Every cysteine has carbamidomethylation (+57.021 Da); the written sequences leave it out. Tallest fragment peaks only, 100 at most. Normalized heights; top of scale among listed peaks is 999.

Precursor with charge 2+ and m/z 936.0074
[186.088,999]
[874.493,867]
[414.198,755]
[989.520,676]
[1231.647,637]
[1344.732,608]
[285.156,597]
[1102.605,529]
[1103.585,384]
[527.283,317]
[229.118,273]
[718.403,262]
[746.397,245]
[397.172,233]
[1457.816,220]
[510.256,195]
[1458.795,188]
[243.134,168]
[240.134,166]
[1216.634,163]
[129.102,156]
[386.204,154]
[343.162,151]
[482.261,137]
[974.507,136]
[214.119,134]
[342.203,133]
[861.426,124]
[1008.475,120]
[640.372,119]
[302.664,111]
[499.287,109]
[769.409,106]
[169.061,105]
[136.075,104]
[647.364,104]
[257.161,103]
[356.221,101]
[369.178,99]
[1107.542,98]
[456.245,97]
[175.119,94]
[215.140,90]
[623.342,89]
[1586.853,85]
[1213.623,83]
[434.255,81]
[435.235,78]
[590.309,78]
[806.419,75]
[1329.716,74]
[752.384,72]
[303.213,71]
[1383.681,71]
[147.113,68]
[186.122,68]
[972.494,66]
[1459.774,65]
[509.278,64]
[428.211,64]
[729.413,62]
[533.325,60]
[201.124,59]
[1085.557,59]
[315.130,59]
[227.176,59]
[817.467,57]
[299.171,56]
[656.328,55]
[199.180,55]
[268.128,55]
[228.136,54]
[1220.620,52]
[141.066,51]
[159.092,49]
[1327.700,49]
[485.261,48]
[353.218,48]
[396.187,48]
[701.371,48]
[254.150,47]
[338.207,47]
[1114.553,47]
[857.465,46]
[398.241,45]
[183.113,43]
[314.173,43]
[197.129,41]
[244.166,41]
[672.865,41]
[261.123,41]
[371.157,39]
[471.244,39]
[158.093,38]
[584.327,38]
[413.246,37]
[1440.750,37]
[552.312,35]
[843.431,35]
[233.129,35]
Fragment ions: no assignments
Proposed sequence: no confident match

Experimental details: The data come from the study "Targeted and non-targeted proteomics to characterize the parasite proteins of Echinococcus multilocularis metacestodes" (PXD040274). Sample: Echinococcus multilocularis. Sample conditions: material: metacestode vesicle tissue; method: nanoLC C18, Q Exactive, data-dependent label-free. The enzyme used for digestion was trypsin. Fragmented by HCD.